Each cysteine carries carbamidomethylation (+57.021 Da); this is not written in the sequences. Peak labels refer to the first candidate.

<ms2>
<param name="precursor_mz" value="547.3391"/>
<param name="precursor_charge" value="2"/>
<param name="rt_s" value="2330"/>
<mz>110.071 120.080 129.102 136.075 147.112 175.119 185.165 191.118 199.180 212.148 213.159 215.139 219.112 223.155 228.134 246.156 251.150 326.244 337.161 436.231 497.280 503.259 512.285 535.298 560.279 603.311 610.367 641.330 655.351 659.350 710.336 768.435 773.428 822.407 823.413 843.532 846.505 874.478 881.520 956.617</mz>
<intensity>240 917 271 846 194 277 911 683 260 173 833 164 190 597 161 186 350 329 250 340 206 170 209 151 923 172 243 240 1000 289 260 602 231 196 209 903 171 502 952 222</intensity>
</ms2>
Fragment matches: y2+ 212.148, y7+ 655.351, y8+ 768.435, y9+ 881.520, b2+ 213.159, b3+ 326.244, a2+ 185.165, AVG internal 228.134
Interpretation: LVLLGESAVGK(+8.01)
Confidence in the match: 75%
Close rivals: something unlisted (25%)
Neutral mass: 1092.664 Da

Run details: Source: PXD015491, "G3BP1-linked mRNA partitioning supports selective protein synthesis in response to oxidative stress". Organism(s): Homo sapiens. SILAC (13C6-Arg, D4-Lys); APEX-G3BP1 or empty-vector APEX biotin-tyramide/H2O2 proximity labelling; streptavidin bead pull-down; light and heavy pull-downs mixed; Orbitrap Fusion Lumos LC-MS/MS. Sample details: strain: PC-3; material: cells; extract: streptavidin pull-down of APEX-biotinylated proteins; silac mix: light empty-vector APEX control and heavy APEX-G3BP1. The digestion used trypsin. Mass spectrometer Orbitrap Fusion Lumos, fragmentation HCD.